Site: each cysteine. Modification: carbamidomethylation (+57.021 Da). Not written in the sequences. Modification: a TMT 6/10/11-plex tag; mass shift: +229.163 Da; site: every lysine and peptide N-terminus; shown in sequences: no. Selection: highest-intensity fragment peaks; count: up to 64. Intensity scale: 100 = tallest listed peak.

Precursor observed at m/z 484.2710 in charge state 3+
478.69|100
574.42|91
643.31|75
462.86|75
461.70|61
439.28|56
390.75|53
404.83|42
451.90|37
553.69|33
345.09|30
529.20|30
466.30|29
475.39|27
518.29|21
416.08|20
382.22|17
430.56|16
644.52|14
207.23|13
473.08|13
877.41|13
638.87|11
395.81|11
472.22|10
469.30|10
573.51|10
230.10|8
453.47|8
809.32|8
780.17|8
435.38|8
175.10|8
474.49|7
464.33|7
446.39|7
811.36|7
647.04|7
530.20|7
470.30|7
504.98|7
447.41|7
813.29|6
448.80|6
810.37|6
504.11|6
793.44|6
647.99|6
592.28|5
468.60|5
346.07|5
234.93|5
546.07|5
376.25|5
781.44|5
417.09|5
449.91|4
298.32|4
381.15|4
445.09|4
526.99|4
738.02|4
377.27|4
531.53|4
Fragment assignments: y1+ 175.10; y3+ 416.08; y4+ 529.20; y5+ 643.31; y6++ 390.75; y7+ 877.41; y7++ 439.28; y9++ 553.69; b1+ 345.09; b5++ 404.83; b6++ 461.70; b7++ 518.29; b9++ 638.87; b5-H2O++ 395.81; y3+ 13C 417.09; y4+ 13C 530.20
ID: DTQPHNILQR - 99%
Mods: only the fixed ones; Chemical formula: C59[13C]4H104N19[15N]O19; Bond coverage: 7 of 9; Source protein: Nuclear receptor-interacting protein 3 (Nrip3, Q9JJR9); Taxon: Mus musculus; Stretches of unproven order: T2-Q3, L8-Q9

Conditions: The study's record names Homo sapiens and Mus musculus. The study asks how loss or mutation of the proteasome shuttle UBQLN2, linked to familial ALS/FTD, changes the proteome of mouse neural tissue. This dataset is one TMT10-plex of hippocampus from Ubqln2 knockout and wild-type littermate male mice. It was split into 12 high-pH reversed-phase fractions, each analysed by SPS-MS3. Recorded for this sample: material: hippocampus; tmt channels: Ubqln2 knockout and wild type littermates mixed; method: TMT10-plex SPS-MS3, Orbitrap Fusion; fraction: 11. Proteins were cut into peptides with trypsin. Spectra were acquired by CID fragmentation. MS2 resolution: low (0.5 m/z tolerance).